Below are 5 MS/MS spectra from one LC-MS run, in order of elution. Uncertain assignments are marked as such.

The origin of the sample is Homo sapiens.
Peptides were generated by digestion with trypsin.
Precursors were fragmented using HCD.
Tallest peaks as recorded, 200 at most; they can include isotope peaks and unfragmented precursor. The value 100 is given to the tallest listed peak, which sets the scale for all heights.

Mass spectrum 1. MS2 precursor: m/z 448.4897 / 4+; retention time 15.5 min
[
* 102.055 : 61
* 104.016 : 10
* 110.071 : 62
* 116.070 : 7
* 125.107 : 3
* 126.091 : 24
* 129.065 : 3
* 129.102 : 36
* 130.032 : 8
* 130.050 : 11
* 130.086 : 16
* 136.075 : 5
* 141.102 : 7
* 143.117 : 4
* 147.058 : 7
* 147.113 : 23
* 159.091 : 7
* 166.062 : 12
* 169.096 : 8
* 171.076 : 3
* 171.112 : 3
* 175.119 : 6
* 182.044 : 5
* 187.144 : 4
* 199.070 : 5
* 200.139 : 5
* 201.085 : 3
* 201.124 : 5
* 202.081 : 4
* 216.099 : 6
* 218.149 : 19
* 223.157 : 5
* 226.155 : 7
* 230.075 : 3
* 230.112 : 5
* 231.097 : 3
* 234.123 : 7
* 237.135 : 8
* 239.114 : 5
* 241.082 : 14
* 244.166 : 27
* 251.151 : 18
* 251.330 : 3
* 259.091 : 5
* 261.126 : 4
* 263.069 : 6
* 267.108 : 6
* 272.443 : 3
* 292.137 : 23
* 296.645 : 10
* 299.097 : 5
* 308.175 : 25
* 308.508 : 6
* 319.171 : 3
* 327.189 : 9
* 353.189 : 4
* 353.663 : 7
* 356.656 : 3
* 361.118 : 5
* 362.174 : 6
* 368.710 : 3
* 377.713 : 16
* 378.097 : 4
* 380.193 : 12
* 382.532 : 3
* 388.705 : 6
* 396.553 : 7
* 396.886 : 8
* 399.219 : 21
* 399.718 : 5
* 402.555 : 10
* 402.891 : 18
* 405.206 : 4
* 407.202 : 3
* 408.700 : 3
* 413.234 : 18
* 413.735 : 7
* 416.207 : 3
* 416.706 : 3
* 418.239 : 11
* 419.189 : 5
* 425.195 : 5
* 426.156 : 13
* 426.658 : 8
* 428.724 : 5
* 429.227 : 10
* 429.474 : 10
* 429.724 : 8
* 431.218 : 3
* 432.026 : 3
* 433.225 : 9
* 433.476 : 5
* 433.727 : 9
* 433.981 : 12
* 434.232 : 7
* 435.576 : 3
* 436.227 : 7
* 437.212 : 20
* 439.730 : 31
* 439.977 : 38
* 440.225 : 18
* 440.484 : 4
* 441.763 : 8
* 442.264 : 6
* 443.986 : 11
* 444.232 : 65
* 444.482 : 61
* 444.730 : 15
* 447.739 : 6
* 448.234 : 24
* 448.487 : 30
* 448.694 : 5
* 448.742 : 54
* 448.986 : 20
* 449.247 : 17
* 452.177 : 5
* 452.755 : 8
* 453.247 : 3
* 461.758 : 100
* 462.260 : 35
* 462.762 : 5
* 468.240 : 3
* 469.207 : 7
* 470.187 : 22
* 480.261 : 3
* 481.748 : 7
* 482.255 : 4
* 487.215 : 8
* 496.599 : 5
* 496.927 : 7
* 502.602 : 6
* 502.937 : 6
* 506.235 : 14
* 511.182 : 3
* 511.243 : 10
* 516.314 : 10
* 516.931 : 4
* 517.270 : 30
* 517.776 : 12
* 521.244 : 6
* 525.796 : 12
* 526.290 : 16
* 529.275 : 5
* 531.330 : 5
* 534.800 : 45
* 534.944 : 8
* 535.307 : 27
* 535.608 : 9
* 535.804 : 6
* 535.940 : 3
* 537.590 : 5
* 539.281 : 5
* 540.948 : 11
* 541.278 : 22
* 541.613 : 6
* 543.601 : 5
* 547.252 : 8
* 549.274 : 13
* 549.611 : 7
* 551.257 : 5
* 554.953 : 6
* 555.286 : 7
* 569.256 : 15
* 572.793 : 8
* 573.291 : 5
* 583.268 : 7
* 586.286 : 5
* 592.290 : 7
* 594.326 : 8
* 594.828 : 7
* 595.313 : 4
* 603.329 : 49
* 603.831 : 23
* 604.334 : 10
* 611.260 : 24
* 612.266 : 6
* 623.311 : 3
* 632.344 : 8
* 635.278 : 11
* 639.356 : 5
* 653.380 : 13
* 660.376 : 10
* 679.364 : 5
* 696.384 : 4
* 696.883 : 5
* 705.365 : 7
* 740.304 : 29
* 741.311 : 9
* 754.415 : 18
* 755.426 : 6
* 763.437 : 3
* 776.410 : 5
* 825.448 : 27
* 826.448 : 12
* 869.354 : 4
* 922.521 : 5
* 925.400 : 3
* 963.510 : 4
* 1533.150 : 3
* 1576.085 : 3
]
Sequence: [Acetyl]-KDNSVHWERPQKPK
Match confidence: near certain
Precursor mass error: +4.1 ppm
Residues the ladder does not order: E8-K12
Fragment ions:
* 102.055 = immonium E
* 110.071 = immonium H
* 129.102 = y1-H2O
* 130.086 = y1-NH3
* 143.117 = a1
* 147.113 = y1
* 159.091 = immonium W
* 171.112 = b1
* 226.155 = y2-H2O
* 244.166 = y2
* 353.663 = b6-NH3²⁺
* 362.174 = b6²⁺
* 402.555 = y9³⁺
* 435.576 = y10³⁺
* 441.763 = y7²⁺
* 442.264 = y7²⁺ M+1
* 443.986 = p-H2O⁴⁺
* 444.232 = p-NH3⁴⁺
* 444.482 = p-NH3⁴⁺ M+1
* 444.730 = p-NH3⁴⁺ M+2
* 448.487 = p⁴⁺
* 448.742 = p⁴⁺ M+1
* 469.207 = b4-H2O
* 470.187 = b4-NH3
* 487.215 = b4
* 502.602 = y12³⁺
* 502.937 = y12³⁺ M+1
* 525.796 = y8-H2O²⁺
* 526.290 = y8-NH3²⁺
* 534.800 = y8²⁺
* 535.307 = y8²⁺ M+1
* 535.804 = y8²⁺ M+2
* 540.948 = y13³⁺
* 569.256 = b5-NH3
* 586.286 = b5
* 594.326 = y9-H2O²⁺
* 594.828 = y9-H2O²⁺ M+1
* 603.329 = y9²⁺
* 603.831 = y9²⁺ M+1
* 604.334 = y9²⁺ M+2
* 696.384 = y11²⁺
* 696.883 = y11²⁺ M+1

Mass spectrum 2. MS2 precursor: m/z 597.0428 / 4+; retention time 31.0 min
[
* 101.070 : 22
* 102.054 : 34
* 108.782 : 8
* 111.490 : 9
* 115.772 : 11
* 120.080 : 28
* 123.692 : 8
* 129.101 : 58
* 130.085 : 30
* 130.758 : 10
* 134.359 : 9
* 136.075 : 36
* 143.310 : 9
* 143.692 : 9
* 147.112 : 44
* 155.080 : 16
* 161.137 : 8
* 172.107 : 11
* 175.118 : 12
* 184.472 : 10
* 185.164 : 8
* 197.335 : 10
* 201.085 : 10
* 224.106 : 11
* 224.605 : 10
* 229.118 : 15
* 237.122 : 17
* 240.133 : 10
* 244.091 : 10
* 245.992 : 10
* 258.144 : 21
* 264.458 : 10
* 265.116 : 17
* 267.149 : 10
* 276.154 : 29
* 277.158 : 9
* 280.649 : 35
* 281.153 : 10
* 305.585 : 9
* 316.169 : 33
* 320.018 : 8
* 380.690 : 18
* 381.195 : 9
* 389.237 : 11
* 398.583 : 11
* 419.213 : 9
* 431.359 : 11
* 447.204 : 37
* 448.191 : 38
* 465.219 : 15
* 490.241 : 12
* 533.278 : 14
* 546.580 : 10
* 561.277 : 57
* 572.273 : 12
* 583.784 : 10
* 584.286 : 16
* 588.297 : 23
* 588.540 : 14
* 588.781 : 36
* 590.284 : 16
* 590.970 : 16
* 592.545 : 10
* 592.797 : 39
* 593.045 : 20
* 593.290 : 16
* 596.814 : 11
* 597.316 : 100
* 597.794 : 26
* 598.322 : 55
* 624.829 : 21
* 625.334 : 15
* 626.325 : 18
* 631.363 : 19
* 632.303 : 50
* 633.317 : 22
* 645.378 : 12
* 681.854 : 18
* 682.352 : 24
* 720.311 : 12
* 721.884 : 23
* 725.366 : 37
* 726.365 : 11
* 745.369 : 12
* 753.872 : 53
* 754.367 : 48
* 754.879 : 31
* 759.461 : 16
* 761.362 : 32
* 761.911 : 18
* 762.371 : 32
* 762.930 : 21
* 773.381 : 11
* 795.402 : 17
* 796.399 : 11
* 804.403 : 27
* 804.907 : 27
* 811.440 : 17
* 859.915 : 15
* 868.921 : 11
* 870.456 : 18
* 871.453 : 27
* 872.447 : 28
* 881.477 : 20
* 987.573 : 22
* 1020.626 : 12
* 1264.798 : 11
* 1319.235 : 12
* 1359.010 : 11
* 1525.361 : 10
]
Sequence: QAQHLAETGSNM[Oxidation]NDLKELLEK
Match confidence: near certain
Precursor mass error: -9.3 ppm
Residues the ladder does not order: Q1-H4, L5-A6, M12-N13, D14-L15, E17-L18
Fragment ions:
* 101.070 = a1
* 102.054 = immonium E
* 129.101 = y1-H2O
* 130.085 = y1-NH3
* 147.112 = y1
* 172.107 = a2
* 201.085 = AE internal
* 224.106 = b4-H2O²⁺
* 224.605 = b4-NH3²⁺
* 229.118 = DL internal
* 258.144 = y2-H2O
* 276.154 = y2
* 277.158 = y2 M+1
* 280.649 = b5-H2O²⁺
* 281.153 = b5-H2O²⁺ M+1
* 316.169 = b6-H2O²⁺
* 380.690 = b7-H2O²⁺
* 381.195 = b7-H2O²⁺ M+1
* 389.237 = y3
* 447.204 = b4-H2O
* 448.191 = b4-NH3
* 465.219 = b4
* 561.277 = b5-NH3
* 592.545 = p-H2O⁴⁺
* 592.797 = p-NH3⁴⁺
* 593.045 = p-NH3⁴⁺ M+1
* 624.829 = y10²⁺
* 625.334 = y10²⁺ M+1
* 631.363 = y5
* 632.303 = b6-NH3
* 681.854 = y11²⁺
* 682.352 = y11²⁺ M+1
* 725.366 = y12²⁺
* 745.369 = y13-NH3²⁺
* 753.872 = y13²⁺
* 754.367 = y13²⁺ M+1
* 759.461 = y6
* 761.362 = b7-NH3
* 795.402 = y14-H2O²⁺
* 804.403 = y14²⁺
* 804.907 = y14²⁺ M+1
* 859.915 = y15-H2O²⁺
* 868.921 = y15²⁺
* 987.573 = y8

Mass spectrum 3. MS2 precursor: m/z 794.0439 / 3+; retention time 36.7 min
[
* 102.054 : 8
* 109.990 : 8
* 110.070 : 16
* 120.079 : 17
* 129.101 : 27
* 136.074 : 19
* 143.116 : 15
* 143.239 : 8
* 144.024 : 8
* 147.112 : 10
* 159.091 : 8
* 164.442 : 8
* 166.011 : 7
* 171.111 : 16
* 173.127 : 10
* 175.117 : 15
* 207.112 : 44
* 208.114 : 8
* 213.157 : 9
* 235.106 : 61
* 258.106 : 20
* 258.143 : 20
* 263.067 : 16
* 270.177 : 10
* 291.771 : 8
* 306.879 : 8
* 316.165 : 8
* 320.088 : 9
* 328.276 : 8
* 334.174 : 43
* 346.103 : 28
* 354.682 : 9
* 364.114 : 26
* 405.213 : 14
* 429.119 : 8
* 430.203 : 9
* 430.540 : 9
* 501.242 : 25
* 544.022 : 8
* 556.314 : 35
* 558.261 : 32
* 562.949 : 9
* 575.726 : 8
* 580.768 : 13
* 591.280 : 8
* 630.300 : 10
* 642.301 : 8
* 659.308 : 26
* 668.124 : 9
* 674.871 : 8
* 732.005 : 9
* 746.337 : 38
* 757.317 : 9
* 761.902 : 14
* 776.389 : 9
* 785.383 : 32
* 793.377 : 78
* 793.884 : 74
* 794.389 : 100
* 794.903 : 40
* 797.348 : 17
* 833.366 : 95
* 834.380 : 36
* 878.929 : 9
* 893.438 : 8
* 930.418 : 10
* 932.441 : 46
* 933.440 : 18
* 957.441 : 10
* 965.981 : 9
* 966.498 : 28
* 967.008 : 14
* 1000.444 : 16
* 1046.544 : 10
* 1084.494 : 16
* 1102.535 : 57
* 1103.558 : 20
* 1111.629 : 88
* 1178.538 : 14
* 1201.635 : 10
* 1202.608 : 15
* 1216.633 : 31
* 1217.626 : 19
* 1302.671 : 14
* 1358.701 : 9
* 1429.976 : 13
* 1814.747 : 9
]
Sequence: SFVASNDEGVATVGLVSSTGPGGDR selected as M+1
Match confidence: likely
Also possible: SFVASN[Deamidated]DEGVATVGLVSSTGPGGDR [long shot]
Fragment ions for the leading candidate:
* 102.054 = immonium E
* 120.079 = immonium F
* 175.117 = y1
* 207.112 = a2
* 208.114 = a2 M+1
* 235.106 = b2
* 258.143 = VAS internal
* 316.165 = b3-H2O
* 334.174 = b3
* 405.213 = b4
* 501.242 = y5
* 558.261 = y6
* 659.308 = y7
* 746.337 = y8
* 833.366 = y9
* 878.929 = y19-NH3²⁺
* 932.441 = y10
* 933.440 = y10 M+1
* 1102.535 = y12
* 1178.538 = b12
* 1201.635 = y13
* 1302.671 = y14

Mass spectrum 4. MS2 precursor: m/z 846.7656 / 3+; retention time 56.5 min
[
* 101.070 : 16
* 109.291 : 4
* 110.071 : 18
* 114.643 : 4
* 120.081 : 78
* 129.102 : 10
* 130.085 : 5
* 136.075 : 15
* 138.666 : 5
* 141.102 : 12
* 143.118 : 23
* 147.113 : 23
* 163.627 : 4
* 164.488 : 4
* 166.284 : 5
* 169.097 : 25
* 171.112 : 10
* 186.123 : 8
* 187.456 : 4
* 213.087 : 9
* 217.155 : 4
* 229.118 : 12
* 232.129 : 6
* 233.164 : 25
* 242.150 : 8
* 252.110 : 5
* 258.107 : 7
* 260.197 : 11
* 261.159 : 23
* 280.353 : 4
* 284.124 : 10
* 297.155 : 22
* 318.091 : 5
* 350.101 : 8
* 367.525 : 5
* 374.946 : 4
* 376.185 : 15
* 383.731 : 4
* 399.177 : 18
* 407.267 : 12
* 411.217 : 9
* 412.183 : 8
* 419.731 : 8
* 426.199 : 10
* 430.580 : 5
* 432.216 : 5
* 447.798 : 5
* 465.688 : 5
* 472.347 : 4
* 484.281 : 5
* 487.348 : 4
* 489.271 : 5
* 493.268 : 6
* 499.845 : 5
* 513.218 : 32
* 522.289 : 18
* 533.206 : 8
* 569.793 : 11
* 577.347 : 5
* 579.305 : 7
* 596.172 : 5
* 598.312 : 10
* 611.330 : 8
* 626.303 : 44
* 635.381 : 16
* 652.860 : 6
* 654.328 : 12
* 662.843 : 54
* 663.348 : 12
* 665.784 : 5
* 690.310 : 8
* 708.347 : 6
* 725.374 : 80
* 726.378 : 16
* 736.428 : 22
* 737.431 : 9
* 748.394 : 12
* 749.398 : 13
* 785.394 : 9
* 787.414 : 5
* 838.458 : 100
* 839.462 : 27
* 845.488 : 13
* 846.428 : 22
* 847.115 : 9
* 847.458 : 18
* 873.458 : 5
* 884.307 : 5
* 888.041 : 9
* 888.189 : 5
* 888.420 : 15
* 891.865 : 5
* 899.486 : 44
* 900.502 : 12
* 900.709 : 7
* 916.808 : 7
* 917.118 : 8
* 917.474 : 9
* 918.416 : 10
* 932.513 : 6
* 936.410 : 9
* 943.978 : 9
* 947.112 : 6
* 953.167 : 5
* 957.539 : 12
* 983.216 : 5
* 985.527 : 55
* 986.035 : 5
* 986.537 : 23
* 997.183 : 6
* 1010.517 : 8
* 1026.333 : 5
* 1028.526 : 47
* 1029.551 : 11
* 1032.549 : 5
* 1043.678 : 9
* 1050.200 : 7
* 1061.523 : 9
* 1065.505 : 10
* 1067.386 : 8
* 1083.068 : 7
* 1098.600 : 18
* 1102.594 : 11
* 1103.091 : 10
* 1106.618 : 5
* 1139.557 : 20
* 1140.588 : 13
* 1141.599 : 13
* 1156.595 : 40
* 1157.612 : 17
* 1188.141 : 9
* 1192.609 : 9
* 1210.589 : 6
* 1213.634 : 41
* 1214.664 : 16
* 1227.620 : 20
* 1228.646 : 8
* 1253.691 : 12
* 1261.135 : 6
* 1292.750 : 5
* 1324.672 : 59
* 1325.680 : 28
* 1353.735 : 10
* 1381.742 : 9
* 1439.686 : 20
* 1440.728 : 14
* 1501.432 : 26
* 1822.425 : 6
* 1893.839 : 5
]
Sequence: NFHNLVLFIDPAQEYTLDFIK selected as M+1
Match confidence: very likely
Residues the ladder does not order: N1-H3
Fragment ions:
* 101.070 = immonium Q
* 110.071 = immonium H
* 120.081 = immonium F
* 129.102 = y1-H2O
* 130.085 = y1-NH3
* 136.075 = immonium Y
* 141.102 = PA-CO internal
* 147.113 = y1
* 169.097 = PA internal
* 213.087 = DP internal
* 229.118 = ID internal
* 233.164 = LF-CO internal
* 252.110 = HN internal
* 258.107 = QE internal
* 260.197 = y2
* 261.159 = LF internal
* 284.124 = DPA internal
* 297.155 = PAQ internal
* 376.185 = FID internal
* 399.177 = b3
* 407.267 = y3
* 411.217 = b7-NH3²⁺
* 412.183 = DPAQ internal
* 419.731 = b7²⁺
* 426.199 = PAQE internal
* 489.271 = LFID internal
* 493.268 = b8²⁺
* 513.218 = b4
* 522.289 = y4
* 569.793 = y9-H2O²⁺
* 598.312 = b10-H2O²⁺
* 626.303 = b5
* 635.381 = y5
* 654.328 = y11-NH3²⁺
* 662.843 = y11²⁺
* 663.348 = y11²⁺ M+1
* 690.310 = PAQEYT internal
* 708.347 = b6-NH3
* 725.374 = b6
* 726.378 = b6 M+1
* 736.428 = y6
* 737.431 = y6 M+1
* 838.458 = b7
* 839.462 = b7 M+1
* 899.486 = y7
* 985.527 = b8
* 986.537 = b8 M+1
* 1010.517 = y8-H2O
* 1028.526 = y8
* 1098.600 = b9
* 1139.557 = b19²⁺
* 1156.595 = y9
* 1210.589 = y10-NH3
* 1213.634 = b10
* 1227.620 = y10
* 1324.672 = y11
* 1325.680 = y11 M+1
* 1353.735 = a12
* 1381.742 = b12
* 1439.686 = y12

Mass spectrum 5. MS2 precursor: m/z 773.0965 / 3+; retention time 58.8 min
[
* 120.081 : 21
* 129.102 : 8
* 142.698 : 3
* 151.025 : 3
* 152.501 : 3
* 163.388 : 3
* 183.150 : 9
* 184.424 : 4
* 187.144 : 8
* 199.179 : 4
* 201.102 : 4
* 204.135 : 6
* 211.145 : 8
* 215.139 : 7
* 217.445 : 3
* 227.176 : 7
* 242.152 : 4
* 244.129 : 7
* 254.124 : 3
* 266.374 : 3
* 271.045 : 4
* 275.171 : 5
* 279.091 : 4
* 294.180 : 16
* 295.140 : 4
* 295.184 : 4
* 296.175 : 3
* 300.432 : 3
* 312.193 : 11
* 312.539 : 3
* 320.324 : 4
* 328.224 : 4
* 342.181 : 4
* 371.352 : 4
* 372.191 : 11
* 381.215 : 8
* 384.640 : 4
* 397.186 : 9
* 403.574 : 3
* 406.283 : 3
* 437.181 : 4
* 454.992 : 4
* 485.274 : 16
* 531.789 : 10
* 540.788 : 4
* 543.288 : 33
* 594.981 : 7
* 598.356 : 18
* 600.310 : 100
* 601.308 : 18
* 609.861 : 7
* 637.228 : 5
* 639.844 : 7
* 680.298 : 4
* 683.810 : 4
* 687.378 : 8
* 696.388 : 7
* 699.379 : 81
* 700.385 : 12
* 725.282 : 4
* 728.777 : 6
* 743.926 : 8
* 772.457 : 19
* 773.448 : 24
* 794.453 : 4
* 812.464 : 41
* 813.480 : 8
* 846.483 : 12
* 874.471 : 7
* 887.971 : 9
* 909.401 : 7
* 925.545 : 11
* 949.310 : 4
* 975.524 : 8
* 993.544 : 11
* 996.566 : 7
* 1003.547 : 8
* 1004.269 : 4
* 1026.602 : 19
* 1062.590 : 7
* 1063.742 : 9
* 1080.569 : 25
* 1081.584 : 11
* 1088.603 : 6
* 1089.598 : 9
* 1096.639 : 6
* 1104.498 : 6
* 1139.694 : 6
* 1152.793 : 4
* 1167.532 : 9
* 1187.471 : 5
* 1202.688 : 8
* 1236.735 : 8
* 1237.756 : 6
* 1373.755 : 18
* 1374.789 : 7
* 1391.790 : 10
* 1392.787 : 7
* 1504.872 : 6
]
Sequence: DKQIITFFSPLTILVGPNGAGK selected as M+1
Match confidence: very likely
Residues the ladder does not order: D1-K2, T6-F7, P17-G19, G21-K22
Fragment ions:
* 120.081 = immonium F
* 129.102 = y1-H2O
* 183.150 = PL-CO internal
* 187.144 = IT-CO internal
* 199.179 = II-CO internal
* 204.135 = y2
* 211.145 = PL internal
* 215.139 = IT internal
* 227.176 = II internal
* 242.152 = QI internal
* 244.129 = b2
* 275.171 = y3
* 294.180 = PLT-H2O internal
* 295.184 = PLT-H2O internal M+1
* 312.193 = PLT internal
* 328.224 = IIT internal
* 372.191 = b3
* 397.186 = PNGAG internal
* 485.274 = b4
* 531.789 = b9-H2O²⁺
* 540.788 = b9²⁺
* 543.288 = y6
* 598.356 = b5
* 600.310 = y7
* 601.308 = y7 M+1
* 609.861 = y13-H2O²⁺
* 687.378 = b12-H2O²⁺
* 696.388 = b12²⁺
* 699.379 = y8
* 700.385 = y8 M+1
* 743.926 = b13-H2O²⁺
* 812.464 = y9
* 846.483 = b7
* 925.545 = y10
* 975.524 = b8-H2O
* 993.544 = b8
* 1026.602 = y11
* 1080.569 = b9
* 1139.694 = y12
* 1236.735 = y13
* 1373.755 = b12-H2O
* 1504.872 = b13